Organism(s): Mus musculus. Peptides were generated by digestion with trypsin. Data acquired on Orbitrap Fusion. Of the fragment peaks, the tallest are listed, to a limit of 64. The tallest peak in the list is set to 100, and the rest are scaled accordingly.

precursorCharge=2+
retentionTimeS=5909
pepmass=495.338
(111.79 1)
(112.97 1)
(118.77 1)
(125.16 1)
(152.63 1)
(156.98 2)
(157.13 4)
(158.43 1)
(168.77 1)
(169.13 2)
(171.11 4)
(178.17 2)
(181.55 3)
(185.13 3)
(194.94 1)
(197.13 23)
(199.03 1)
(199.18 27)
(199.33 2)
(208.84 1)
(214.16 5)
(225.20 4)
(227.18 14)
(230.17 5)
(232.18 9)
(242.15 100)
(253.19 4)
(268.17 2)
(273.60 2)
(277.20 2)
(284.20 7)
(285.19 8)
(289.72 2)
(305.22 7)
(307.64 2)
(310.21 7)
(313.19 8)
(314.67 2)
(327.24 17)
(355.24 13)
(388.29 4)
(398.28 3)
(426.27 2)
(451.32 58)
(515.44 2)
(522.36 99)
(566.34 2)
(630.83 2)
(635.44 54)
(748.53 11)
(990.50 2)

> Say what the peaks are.
242.15 → b3
522.36 → y2
451.32 → y1
635.44 → y3
199.18 → internal-II-28
327.24 → a4
227.18 → internal-II
355.24 → b4
748.53 → y4
305.22 → whole tag
214.16 → a3
157.13 → internal-AI-28
185.13 → internal-AI

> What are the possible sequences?
GAIILAK[TMTpro] (confidence 85%) or something else (confidence 15%)

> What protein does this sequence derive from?
Small ribosomal subunit protein uS5 (Rps2, P25444), residues 153 to 159 (other genes whose proteins hold it: 1).